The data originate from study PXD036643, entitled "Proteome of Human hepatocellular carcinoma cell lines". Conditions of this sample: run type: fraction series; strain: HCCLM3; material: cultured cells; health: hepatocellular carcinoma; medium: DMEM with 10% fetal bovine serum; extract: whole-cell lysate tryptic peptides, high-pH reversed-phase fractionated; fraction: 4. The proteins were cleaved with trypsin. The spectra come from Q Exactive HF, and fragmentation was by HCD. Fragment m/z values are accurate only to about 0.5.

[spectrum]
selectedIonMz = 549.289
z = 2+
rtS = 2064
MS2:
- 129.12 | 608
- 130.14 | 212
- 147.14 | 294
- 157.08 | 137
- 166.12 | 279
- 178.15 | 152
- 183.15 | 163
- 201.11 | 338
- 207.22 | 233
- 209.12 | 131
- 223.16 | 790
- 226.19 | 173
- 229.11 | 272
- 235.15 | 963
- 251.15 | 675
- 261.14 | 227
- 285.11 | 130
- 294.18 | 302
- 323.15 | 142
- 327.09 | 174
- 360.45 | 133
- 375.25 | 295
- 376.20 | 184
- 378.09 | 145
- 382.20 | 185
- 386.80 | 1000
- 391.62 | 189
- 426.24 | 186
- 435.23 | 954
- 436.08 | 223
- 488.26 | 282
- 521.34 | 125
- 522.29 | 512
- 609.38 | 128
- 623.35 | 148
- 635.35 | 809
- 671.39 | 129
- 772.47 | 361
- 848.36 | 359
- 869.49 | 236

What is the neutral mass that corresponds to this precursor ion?
Computed: 1096.563 Da. Method: (m/z − 1.00728) × 2.

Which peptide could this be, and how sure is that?
LDPHFLNNK [near certain, 99%]

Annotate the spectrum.
y1-H2O at 129.12, y1 at 147.14, a2 at 201.11, b2 at 229.11, y2 at 261.14, y3 at 375.25, y6++ at 386.80, y7++ at 435.23, y4 at 488.26, y5 at 635.35, y6 at 772.47, y7 at 869.49

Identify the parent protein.
Ankyrin repeat and BTB/POZ domain-containing protein 2 (ABTB2, Q8N961), residues 834 to 842 (shared; other genes: 1).

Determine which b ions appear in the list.
b2.

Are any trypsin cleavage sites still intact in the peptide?
Missed sites: 0.